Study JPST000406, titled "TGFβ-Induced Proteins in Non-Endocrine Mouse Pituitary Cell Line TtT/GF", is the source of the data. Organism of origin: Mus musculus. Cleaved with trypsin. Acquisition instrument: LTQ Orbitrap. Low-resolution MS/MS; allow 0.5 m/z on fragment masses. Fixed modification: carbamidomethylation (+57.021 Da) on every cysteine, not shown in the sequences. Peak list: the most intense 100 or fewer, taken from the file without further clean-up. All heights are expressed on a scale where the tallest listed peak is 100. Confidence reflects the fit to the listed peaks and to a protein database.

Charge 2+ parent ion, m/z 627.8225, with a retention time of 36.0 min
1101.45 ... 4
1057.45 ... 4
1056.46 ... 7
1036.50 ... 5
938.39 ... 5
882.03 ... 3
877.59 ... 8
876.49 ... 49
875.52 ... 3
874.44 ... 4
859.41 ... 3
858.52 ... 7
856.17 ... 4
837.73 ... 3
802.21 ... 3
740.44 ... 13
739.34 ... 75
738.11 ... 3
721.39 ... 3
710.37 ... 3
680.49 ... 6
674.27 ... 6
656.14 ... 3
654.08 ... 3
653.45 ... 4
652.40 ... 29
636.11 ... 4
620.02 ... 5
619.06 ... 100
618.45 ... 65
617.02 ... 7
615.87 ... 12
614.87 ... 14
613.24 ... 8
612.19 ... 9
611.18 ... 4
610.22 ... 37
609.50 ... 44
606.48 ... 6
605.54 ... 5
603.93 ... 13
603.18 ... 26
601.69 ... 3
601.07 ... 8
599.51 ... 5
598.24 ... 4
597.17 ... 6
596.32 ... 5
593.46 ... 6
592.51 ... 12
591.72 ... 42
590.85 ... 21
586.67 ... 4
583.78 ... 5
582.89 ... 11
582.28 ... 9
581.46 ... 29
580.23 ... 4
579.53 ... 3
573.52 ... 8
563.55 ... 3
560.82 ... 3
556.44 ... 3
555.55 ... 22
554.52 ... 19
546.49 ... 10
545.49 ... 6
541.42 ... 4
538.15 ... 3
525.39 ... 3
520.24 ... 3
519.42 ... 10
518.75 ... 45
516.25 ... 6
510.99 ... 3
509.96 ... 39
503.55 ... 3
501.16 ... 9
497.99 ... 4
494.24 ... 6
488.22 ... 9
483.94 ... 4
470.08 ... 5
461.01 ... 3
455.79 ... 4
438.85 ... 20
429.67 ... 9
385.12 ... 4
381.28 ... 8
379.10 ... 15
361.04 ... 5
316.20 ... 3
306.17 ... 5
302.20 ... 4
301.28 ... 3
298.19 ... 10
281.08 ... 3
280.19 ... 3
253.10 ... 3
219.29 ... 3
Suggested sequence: FACHSASLTVR[+6.0201] [99%]
Chemical formula: C47[13C]6H85N17O16S
Theoretical neutral mass: 1253.6282 Da
Mass error: +1.8 ppm
Intensity explained: 50%
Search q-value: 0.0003
Protein: Non-POU domain-containing octamer-binding protein (Nono, Q99K48)
Measured neutral mass: 1253.630 Da
Peaks accounted for:
y2	280.19
b3-18	361.04
b3	379.10
y3	381.28
y8^2	438.85
a4	488.22
y4	494.24
y9-18^2	509.96
b4	516.25
y9^2	518.75
y10^2	554.52
y5	581.46
y5 M+1	582.28
b5	603.18
prec-18^2	619.06
y6	652.40
y6 M+1	653.45
b6-18	656.14
b6	674.27
y7-18	721.39
y7	739.34
y7 M+1	740.44
y8-18	858.52
b8	874.44
b8 M+1	875.52
y8	876.49
y8 M+1	877.59
y9	1036.50
b10-18	1056.46
b10-18 M+1	1057.45